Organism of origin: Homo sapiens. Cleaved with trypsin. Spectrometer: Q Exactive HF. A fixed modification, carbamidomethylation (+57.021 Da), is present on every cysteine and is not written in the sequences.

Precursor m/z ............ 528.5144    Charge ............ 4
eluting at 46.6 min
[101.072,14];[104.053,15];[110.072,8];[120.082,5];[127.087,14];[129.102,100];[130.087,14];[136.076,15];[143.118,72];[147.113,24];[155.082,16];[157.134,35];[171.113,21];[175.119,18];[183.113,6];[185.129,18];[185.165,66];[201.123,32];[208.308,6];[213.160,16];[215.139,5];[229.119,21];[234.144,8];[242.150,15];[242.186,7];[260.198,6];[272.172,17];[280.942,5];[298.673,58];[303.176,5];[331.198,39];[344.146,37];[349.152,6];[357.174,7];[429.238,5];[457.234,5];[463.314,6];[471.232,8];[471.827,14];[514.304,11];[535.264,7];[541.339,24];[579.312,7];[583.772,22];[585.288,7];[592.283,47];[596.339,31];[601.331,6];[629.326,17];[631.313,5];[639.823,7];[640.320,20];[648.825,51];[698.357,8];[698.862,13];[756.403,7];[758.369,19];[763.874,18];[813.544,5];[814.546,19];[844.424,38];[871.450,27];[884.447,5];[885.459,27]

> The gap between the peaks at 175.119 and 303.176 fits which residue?
Spacing 128.057 -> glutamine (Q), residue mass 128.059.

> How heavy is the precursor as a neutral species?
With 1.00728 as the proton mass, (m/z − 1.00728) × 4 = 2110.028 Da.

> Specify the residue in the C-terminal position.
Arginine (R).

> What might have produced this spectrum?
{"IDDLQMVLNQTEDHRQR": 0.99}

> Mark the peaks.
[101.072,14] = imm. Q;[104.053,15] = imm. M;[110.072,8] = imm. H;[120.082,5] = n/a;[127.087,14] = n/a;[129.102,100] = n/a;[130.087,14] = n/a;[136.076,15] = n/a;[143.118,72] = n/a;[147.113,24] = n/a;[155.082,16] = n/a;[157.134,35] = n/a;[171.113,21] = n/a;[175.119,18] = y1;[183.113,6] = n/a;[185.129,18] = n/a;[185.165,66] = n/a;[201.123,32] = a2;[208.308,6] = n/a;[213.160,16] = n/a;[215.139,5] = n/a;[229.119,21] = b2;[234.144,8] = n/a;[242.150,15] = n/a;[242.186,7] = n/a;[260.198,6] = n/a;[272.172,17] = n/a;[280.942,5] = n/a;[298.673,58] = y4(2+);[303.176,5] = y2;[331.198,39] = n/a;[344.146,37] = b3;[349.152,6] = n/a;[357.174,7] = y8(3+);[429.238,5] = a4;[457.234,5] = b4;[463.314,6] = n/a;[471.232,8] = y7(2+);[471.827,14] = n/a;[514.304,11] = n/a;[535.264,7] = y8(2+);[541.339,24] = n/a;[579.312,7] = y4-NH3;[583.772,22] = y9-NH3(2+);[585.288,7] = b5;[592.283,47] = y9(2+);[596.339,31] = y4;[601.331,6] = n/a;[629.326,17] = n/a;[631.313,5] = n/a;[639.823,7] = y10-H2O(2+);[640.320,20] = n/a;[648.825,51] = y10(2+);[698.357,8] = y11(2+);[698.862,13] = y11(2+) 13C;[756.403,7] = n/a;[758.369,19] = n/a;[763.874,18] = y12(2+);[813.544,5] = n/a;[814.546,19] = n/a;[844.424,38] = n/a;[871.450,27] = n/a;[884.447,5] = y14(2+);[885.459,27] = n/a